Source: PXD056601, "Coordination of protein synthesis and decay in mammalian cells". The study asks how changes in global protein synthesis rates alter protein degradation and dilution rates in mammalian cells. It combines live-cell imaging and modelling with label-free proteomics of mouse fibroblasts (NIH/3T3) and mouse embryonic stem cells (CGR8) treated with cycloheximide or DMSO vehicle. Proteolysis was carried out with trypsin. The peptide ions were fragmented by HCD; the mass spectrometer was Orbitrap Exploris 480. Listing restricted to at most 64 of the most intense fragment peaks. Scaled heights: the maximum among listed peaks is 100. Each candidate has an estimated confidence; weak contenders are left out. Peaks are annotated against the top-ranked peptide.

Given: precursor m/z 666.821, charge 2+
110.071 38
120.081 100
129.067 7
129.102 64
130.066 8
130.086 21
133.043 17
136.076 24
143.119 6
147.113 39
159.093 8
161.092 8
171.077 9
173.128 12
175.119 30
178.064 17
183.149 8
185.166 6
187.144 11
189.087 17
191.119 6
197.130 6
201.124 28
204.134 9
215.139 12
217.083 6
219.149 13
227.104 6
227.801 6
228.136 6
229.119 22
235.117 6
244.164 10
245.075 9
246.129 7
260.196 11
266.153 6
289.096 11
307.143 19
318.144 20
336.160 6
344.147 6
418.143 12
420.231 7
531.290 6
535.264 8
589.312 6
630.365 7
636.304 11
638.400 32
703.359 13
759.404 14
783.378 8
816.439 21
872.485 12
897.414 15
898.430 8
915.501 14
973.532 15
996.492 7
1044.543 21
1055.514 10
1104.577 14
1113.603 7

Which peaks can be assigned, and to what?
m/z 175.119: y(1)
m/z 589.312: y(4)
m/z 703.359: y(5)
m/z 816.439: y(6)
m/z 915.501: y(7)
m/z 1044.543: y(8)
m/z 289.096: b(2)
m/z 418.143: b(3)
m/z 133.043: a(1)
m/z 159.093: imm. W

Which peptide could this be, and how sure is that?
C(cam)QEVINWLDR
Probability correct: 95%

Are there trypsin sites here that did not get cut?
None.